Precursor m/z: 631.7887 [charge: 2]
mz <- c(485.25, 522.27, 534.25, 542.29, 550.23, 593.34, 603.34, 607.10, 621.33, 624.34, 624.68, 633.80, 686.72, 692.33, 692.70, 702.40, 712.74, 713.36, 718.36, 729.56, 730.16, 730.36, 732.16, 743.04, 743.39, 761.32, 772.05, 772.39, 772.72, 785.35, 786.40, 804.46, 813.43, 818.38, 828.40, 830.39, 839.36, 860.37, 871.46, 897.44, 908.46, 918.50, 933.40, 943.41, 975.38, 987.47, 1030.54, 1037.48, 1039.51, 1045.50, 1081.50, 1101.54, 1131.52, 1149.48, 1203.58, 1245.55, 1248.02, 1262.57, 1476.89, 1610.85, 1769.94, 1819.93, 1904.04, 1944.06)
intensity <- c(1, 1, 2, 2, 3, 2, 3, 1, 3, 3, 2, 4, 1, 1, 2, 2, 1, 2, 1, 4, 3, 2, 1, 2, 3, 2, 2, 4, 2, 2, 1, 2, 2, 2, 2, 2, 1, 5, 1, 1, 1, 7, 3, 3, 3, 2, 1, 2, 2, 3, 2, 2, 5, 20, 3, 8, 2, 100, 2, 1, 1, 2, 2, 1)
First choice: YRDDFYDRL (confidence 0.90)
Chemical formula: C57H79N15O18
Error: -7.8 ppm
Matched intensity: 47%
Protein's organism: Homo sapiens
Observed mass: 1261.563 Da
Order not shown by the fragments: Y1-R2, F5-Y6
Fragment assignments: b4+ = 550.23; y5+ = 713.36; y6+ = 828.40; b6+ = 860.37; y7+ = 943.41; b7+ = 975.38; y8-H2O+ = 1081.50; b8+ = 1131.52; parent+ = 1262.57

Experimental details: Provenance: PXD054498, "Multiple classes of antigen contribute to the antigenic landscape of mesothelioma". The sample was taken from Homo sapiens. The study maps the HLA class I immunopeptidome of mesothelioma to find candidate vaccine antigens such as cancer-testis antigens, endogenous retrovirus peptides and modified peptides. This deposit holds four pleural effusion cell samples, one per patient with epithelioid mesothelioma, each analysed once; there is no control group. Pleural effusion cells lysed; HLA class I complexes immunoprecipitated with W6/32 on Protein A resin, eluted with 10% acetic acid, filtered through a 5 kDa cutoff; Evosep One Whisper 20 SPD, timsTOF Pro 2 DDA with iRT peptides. Sample conditions: material: pleural effusion cells; clinical group: epithelioid malignant pleural mesothelioma; extract: HLA class I peptides (W6/32 immunoprecipitation). The peptides were analyzed without enzymatic digestion. Instrument of acquisition: Bruker Daltonics timsTOF series.